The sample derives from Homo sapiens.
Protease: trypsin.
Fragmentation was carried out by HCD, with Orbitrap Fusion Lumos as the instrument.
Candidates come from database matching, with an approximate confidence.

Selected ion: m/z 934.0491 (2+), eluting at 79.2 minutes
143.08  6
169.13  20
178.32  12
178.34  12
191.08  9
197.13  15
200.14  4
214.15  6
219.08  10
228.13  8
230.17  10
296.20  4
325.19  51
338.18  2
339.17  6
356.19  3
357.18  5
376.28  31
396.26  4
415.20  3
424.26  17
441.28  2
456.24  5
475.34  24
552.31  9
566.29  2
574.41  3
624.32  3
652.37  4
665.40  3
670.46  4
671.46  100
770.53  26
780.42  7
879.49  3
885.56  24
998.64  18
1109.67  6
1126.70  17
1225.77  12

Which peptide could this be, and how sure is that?
SMVPVQVQLDVPVVK(+229.16) (high, 99%)

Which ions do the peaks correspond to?
internal VP-CO at 169.13; a2 at 191.08; internal VP at 197.13; internal VQ-CO at 200.14; b2 at 219.08; internal VQ at 228.13; intact tag at 230.17; internal VPV at 296.20; internal PVQ at 325.19; internal QVQ at 356.19; internal QLD at 357.18; y1 at 376.28; b4 at 415.20; internal VPVQ at 424.26; internal VQLD at 456.24; y2 at 475.34; internal PVQVQ at 552.31; y3 at 574.41; b6-H2O at 624.32; internal PVQVQL at 665.40; y4 at 671.46; y5 at 770.53; y6 at 885.56; y7 at 998.64; y8-NH3 at 1109.67; y8 at 1126.70; y9 at 1225.77

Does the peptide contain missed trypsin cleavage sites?
No, none.